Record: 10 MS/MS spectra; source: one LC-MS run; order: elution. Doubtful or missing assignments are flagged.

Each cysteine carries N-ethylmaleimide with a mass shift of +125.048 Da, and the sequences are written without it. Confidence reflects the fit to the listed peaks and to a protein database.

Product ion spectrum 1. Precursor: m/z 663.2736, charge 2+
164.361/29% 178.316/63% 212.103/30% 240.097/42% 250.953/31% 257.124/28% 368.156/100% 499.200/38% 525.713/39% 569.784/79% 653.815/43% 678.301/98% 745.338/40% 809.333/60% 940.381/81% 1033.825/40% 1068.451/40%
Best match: EQQMMGM(ox)NQGR
Certainty: 90%
Explained peaks: [(678.301, "y6"), (809.333, "y7"), (940.381, "y8"), (1068.451, "y9"), (745.338, "y7-CH4SO"), (240.097, "b2-H2O"), (368.156, "b3-H2O"), (499.200, "b4-H2O"), (257.124, "int. QQ")]

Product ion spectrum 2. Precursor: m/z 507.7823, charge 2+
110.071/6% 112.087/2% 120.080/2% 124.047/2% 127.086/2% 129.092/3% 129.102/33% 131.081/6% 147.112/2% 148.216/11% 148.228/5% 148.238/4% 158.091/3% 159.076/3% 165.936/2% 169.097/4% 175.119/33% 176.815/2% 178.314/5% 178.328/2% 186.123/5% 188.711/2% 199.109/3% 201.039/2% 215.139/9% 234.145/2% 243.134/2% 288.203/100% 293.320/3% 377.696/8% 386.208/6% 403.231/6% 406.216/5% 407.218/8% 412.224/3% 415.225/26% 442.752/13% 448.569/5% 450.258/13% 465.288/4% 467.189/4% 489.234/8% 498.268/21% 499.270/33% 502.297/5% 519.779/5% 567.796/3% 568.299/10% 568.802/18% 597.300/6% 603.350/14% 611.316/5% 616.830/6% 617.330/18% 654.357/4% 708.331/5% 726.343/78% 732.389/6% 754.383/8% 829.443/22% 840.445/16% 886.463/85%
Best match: KGPETVLDR
Certainty: 99%
Explained peaks: [(175.119, "y1"), (403.231, "y3"), (502.297, "y4"), (603.350, "y5"), (732.389, "y6"), (829.443, "y7"), (415.225, "y7(2+)"), (886.463, "y8"), (186.123, "b2"), (412.224, "b4"), (840.445, "b8"), (158.091, "y1-NH3"), (386.208, "y3-NH3"), (406.216, "y7-H2O(2+)"), (169.097, "b2-NH3"), (499.270, "precursor-NH3(2+)"), (112.087, "R-NH3 immonium")]

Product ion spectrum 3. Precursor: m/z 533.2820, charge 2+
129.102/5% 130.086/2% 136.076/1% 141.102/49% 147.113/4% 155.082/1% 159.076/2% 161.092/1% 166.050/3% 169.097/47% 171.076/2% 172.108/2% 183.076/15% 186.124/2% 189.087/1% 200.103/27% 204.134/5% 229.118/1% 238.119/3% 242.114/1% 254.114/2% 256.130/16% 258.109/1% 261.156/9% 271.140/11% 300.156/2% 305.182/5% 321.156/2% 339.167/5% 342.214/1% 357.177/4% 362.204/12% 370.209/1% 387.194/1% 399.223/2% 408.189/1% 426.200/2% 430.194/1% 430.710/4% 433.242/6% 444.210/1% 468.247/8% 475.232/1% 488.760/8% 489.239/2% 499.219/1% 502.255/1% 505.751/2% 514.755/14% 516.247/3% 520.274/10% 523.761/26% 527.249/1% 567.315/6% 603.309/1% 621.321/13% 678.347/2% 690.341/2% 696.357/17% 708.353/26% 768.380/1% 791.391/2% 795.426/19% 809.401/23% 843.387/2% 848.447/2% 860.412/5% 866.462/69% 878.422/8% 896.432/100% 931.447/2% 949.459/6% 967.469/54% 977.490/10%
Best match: AQAVEVYGTK
Certainty: 95%
Explained peaks: [(147.113, "y1"), (305.182, "y3"), (468.247, "y4"), (567.315, "y5"), (696.357, "y6"), (795.426, "y7"), (866.462, "y8"), (200.103, "b2"), (271.140, "b3"), (370.209, "b4"), (129.102, "y1-H2O"), (130.086, "y1-NH3"), (678.347, "y6-H2O"), (848.447, "y8-H2O"), (977.490, "y9-NH3"), (488.760, "y9-H2O(2+)"), (183.076, "b2-NH3"), (254.114, "b3-NH3"), (172.108, "a2"), (342.214, "a4"), (300.156, "int. AVE"), (399.223, "int. AVEV"), (136.076, "Y immonium")]

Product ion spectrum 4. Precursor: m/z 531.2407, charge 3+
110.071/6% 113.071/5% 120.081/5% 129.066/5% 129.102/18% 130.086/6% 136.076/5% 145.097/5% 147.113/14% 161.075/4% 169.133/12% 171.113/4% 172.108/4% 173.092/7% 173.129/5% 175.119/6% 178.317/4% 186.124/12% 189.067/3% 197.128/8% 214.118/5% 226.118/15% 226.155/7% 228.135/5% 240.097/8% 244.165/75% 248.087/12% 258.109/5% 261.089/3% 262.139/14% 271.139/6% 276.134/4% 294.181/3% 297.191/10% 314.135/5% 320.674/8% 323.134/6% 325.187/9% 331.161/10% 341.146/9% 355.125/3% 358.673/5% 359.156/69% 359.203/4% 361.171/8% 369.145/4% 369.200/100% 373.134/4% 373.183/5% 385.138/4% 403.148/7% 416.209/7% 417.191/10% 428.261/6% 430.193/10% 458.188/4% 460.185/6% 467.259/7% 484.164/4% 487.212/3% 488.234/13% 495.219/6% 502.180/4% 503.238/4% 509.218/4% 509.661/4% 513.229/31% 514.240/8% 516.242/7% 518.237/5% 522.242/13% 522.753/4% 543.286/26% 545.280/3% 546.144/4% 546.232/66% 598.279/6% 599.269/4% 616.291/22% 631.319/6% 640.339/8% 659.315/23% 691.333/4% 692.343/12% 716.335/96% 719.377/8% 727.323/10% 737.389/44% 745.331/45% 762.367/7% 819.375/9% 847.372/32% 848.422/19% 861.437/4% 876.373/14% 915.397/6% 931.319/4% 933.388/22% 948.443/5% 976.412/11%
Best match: REMELGMEQEDPK
Certainty: 99%
Explained peaks: [(147.113, "y1"), (244.165, "y2"), (488.234, "y4"), (616.291, "y5"), (745.331, "y6"), (876.373, "y7"), (933.388, "y8"), (417.191, "b3"), (546.232, "b4"), (659.315, "b5"), (716.335, "b6"), (358.673, "b6(2+)"), (847.372, "b7"), (976.412, "b8"), (129.102, "y1-H2O"), (130.086, "y1-NH3"), (226.155, "y2-H2O"), (598.279, "y5-H2O"), (599.269, "y5-NH3"), (727.323, "y6-H2O"), (915.397, "y8-H2O"), (518.237, "a4"), (631.319, "a5"), (355.125, "int. QED-H2O"), (373.134, "int. QED")]

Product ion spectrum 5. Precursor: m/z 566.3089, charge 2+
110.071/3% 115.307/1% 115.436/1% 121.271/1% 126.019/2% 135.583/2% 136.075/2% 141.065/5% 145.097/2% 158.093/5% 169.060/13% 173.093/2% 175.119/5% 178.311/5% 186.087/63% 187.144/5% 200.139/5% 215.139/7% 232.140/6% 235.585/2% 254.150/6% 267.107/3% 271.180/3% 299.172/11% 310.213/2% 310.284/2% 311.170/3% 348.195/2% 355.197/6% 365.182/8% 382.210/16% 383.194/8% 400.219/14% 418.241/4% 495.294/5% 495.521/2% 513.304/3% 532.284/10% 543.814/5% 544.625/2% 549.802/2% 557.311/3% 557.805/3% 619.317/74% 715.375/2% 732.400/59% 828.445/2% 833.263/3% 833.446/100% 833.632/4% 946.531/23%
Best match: ANITISNSVGR
Certainty: 99%
Explained peaks: [(175.119, "y1"), (232.140, "y2"), (418.241, "y4"), (532.284, "y5"), (619.317, "y6"), (732.400, "y7"), (833.446, "y8"), (946.531, "y9"), (186.087, "b2"), (299.172, "b3"), (400.219, "b4"), (513.304, "b5"), (715.375, "y7-NH3"), (169.060, "b2-NH3"), (382.210, "b4-H2O"), (383.194, "b4-NH3"), (495.294, "b5-H2O"), (158.093, "a2"), (271.180, "a3"), (187.144, "int. IT-CO"), (215.139, "int. IT")]

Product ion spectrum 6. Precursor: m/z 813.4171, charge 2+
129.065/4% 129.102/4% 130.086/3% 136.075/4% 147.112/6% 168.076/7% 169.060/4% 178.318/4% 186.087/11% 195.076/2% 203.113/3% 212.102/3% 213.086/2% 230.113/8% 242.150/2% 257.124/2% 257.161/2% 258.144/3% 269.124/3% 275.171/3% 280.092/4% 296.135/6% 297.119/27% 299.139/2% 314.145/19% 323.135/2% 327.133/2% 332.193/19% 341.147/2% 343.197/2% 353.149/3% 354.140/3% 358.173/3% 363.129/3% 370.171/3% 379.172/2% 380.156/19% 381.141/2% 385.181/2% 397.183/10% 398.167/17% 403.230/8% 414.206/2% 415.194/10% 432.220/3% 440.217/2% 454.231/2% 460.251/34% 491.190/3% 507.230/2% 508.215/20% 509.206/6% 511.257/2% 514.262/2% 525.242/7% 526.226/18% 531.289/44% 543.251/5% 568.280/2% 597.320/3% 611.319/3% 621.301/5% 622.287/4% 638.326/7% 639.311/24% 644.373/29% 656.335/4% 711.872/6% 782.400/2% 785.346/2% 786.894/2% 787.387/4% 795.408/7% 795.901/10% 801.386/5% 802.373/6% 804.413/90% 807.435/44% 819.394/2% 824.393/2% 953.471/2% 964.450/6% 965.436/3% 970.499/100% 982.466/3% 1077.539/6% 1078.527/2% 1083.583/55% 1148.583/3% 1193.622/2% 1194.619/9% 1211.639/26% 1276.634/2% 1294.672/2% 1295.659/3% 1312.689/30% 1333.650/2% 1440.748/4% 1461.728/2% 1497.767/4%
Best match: QGQTQIYYIAGAGQK
Certainty: 99%
Explained peaks: [(147.112, "y1"), (275.171, "y2"), (332.193, "y3"), (403.230, "y4"), (460.251, "y5"), (531.289, "y6"), (644.373, "y7"), (807.435, "y8"), (970.499, "y9"), (1083.583, "y10"), (1211.639, "y11"), (1312.689, "y12"), (1440.748, "y13"), (1497.767, "y14"), (186.087, "b2"), (314.145, "b3"), (415.194, "b4"), (543.251, "b5"), (656.335, "b6"), (819.394, "b7"), (982.466, "b8"), (129.102, "y1-H2O"), (130.086, "y1-NH3"), (257.161, "y2-H2O"), (258.144, "y2-NH3"), (514.262, "y6-NH3"), (953.471, "y9-NH3"), (1194.619, "y11-NH3"), (1294.672, "y12-H2O"), (1295.659, "y12-NH3"), (711.872, "y13-H2O(2+)"), (168.076, "b2-H2O"), (169.060, "b2-NH3"), (296.135, "b3-H2O"), (297.119, "b3-NH3"), (397.183, "b4-H2O"), (398.167, "b4-NH3"), (525.242, "b5-H2O"), (526.226, "b5-NH3"), (638.326, "b6-H2O"), (639.311, "b6-NH3"), (801.386, "b7-H2O"), (802.373, "b7-NH3"), (964.450, "b8-H2O"), (965.436, "b8-NH3"), (1077.539, "b9-H2O"), (1078.527, "b9-NH3"), (1148.583, "b10-H2O"), (1276.634, "b12-H2O"), (1333.650, "b13-H2O"), (804.413, "precursor-H2O(2+)"), (129.065, "int. AG"), (212.102, "int. QT-H2O"), (230.113, "int. QT"), (242.150, "int. QI"), (257.124, "int. AGQ"), (299.139, "int. YY-CO"), (327.133, "int. YY"), (343.197, "int. TQI"), (358.173, "int. QTQ"), (440.217, "int. IYY"), (511.257, "int. YYIA"), (568.280, "int. QIYY"), (136.075, "Y immonium")]

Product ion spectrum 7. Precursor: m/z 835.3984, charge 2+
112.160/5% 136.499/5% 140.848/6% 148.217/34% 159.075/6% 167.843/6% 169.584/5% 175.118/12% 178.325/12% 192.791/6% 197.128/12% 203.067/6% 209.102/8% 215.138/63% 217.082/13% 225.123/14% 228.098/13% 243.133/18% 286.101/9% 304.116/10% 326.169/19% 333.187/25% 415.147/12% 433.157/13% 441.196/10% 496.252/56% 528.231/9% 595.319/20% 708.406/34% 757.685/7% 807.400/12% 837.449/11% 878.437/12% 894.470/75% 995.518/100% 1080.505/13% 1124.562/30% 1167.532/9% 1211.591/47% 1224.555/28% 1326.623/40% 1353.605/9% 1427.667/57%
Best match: EITDSETGELVYGTR
Certainty: 99%
Explained peaks: [(175.118, "y1"), (333.187, "y3"), (496.252, "y4"), (595.319, "y5"), (708.406, "y6"), (837.449, "y7"), (894.470, "y8"), (995.518, "y9"), (1124.562, "y10"), (1211.591, "y11"), (1326.623, "y12"), (1427.667, "y13"), (243.133, "b2"), (225.123, "b2-H2O"), (326.169, "b3-H2O"), (441.196, "b4-H2O"), (528.231, "b5-H2O"), (215.138, "a2"), (159.075, "int. TG"), (203.067, "int. DS"), (217.082, "int. TD"), (304.116, "int. TDS"), (433.157, "int. TDSE")]

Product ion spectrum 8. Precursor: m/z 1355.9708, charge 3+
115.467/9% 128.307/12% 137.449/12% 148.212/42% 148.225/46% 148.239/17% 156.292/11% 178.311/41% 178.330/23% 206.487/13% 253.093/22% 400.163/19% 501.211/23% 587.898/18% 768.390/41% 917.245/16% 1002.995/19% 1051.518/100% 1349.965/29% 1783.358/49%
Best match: DHFTPYELSDASYLSTHPPPSPSSSPTQTVAPPSENPK
Certainty: 60%
Runners-up: anything else 40%
Explained peaks: [(768.390, "y7"), (1002.995, "y20(2+)"), (1051.518, "y21(2+)"), (1783.358, "y34(2+)"), (253.093, "b2"), (400.163, "b3"), (501.211, "b4"), (1349.965, "precursor-H2O(3+)")]

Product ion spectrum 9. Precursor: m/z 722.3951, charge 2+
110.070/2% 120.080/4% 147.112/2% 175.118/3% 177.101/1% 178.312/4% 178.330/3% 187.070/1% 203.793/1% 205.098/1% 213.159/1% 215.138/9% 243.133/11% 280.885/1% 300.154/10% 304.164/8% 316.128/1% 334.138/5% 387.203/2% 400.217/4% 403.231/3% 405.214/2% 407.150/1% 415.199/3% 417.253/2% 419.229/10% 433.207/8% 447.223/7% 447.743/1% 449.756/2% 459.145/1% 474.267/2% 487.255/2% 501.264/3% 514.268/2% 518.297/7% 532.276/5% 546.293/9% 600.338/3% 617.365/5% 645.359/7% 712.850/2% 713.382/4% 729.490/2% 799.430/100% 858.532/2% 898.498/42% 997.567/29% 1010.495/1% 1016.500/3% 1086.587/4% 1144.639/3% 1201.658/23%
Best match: LEGFVVPVEAVER
Certainty: 99%
Explained peaks: [(175.118, "y1"), (304.164, "y2"), (403.231, "y3"), (474.267, "y4"), (799.430, "y7"), (400.217, "y7(2+)"), (898.498, "y8"), (449.756, "y8(2+)"), (997.567, "y9"), (1144.639, "y10"), (1201.658, "y11"), (243.133, "b2"), (300.154, "b3"), (447.223, "b4"), (546.293, "b5"), (645.359, "b6"), (215.138, "a2"), (419.229, "a4"), (518.297, "a5"), (617.365, "a6"), (713.382, "precursor-H2O(2+)"), (177.101, "int. GF-CO"), (187.070, "int. EG"), (205.098, "int. GF"), (316.128, "int. EGF-H2O"), (334.138, "int. EGF"), (433.207, "int. EGFV"), (120.080, "F immonium")]

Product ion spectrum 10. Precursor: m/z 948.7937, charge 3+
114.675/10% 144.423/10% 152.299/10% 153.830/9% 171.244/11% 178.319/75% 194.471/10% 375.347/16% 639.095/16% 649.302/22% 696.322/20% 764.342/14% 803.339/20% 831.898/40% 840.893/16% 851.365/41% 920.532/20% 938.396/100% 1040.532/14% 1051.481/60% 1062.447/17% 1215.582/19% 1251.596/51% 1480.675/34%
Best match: AETIAAEDVLHDSGAISIISSDSQAMGR
Certainty: 90%
Explained peaks: [(649.302, "y6"), (764.342, "y7"), (851.365, "y8"), (938.396, "y9"), (1051.481, "y10"), (1251.596, "y12"), (1215.582, "y24(2+)"), (1480.675, "b15"), (840.893, "b17(2+)"), (696.322, "b14-H2O(2+)"), (831.898, "b17-H2O(2+)")]

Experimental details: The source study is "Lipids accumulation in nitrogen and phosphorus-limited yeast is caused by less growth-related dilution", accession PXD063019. Species listed for the study: Yarrowia lipolytica and Rhodotorula toruloides. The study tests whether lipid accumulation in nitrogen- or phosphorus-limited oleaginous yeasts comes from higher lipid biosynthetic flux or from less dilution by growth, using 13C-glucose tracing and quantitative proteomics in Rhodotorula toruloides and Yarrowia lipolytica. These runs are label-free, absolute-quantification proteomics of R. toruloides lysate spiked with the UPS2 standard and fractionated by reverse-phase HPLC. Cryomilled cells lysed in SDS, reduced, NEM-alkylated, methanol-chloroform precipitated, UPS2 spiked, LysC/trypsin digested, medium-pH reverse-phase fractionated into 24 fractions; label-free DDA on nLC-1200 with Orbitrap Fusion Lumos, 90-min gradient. Experimental condition: strain: IFO0880; material: cells; method: label-free data-dependent acquisition, Orbitrap Fusion Lumos. The sample was digested using trypsin. The data were collected using HCD fragmentation.